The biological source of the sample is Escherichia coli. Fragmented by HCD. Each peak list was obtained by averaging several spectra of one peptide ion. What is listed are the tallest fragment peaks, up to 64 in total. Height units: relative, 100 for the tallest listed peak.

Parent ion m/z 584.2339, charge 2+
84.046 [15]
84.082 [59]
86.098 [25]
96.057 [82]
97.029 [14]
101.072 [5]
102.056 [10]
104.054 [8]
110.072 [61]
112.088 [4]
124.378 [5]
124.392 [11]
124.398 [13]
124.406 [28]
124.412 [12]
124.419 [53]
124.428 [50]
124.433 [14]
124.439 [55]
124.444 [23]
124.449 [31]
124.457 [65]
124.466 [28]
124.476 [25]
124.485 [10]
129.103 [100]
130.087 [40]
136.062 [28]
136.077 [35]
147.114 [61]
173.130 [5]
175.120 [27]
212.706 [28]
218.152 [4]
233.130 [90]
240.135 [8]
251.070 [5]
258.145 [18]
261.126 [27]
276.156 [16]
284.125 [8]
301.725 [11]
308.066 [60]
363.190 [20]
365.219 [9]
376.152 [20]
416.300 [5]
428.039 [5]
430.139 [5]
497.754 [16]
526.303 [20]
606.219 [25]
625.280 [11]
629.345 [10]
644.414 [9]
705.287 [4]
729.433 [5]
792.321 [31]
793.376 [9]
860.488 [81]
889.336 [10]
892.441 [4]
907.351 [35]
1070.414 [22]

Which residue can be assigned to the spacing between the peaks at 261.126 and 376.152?
A residue mass of 115.027, that of aspartate (D), matches the observed gap of 115.026.

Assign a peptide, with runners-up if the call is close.
PYDSVY[Phospho]SEK
How sure: 0.99

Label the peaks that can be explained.
| m/z | ion |
|---|---|
| 84.05 | imm. E-H2O |
| 84.08 | imm. K-NH3 |
| 102.06 | imm. E |
| 129.10 | y1-H2O |
| 130.09 | y1-NH3 |
| 136.08 | imm. Y |
| 147.11 | y1 |
| 233.13 | a2 |
| 258.15 | y2-H2O |
| 261.13 | b2 |
| 276.16 | y2 |
| 363.19 | y3 |
| 376.15 | b3 |
| 430.14 | internal-SVY[Phospho] |
| 606.22 | y4 |
| 705.29 | y5 |
| 792.32 | y6 |
| 889.34 | y7-H2O |
| 907.35 | y7 |
| 1070.41 | y8 |

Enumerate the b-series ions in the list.
b2 and b3.

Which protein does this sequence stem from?
Putrescine export system permease protein SapC (sapC, P0AGH5), residues 2 to 10.

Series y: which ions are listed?
y1, y2, y3, y4, y5, y6, y7 and y8.

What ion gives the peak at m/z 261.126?
Ion b2 is the peak at m/z 261.126: the first 2 residues (PY), charge 1+.